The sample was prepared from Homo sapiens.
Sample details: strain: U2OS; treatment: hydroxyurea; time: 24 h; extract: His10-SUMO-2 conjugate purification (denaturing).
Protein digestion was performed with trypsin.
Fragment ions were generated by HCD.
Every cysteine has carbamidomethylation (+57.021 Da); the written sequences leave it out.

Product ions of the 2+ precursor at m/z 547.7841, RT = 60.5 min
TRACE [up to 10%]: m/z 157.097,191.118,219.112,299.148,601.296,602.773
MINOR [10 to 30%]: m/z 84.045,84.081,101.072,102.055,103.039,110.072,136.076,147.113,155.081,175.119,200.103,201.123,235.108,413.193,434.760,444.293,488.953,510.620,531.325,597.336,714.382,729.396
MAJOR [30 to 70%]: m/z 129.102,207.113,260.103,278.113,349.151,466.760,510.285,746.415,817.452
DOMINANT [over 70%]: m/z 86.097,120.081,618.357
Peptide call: [Carbamyl]-SFAQSSGLVR 0.99
Modified residues: carbamylation on the N-terminus
Formula: C46H75N15O16
Calculated monoisotopic mass: 1093.5516 Da
Precursor error: +1.8 ppm
Bond coverage: 6 of 9
Source protein: Zinc finger protein with KRAB and SCAN domains 8 (ZKSCAN8, Q15776)
Position in protein: 330-339
Precursor neutral mass: 1093.554 Da
Ions assigned: 84.045 = imm Q-NH3, 86.097 = imm L/I, 101.072 = imm Q, 120.081 = imm F, 175.119 = y1, 191.118 = internal FA-CO, 200.103 = internal AQ, 219.112 = internal FA, 260.103 = b2-H2O, 278.113 = b2, 349.151 = b3, 444.293 = y4, 531.325 = y5, 618.357 = y6, 729.396 = y7-NH3, 746.415 = y7, 817.452 = y8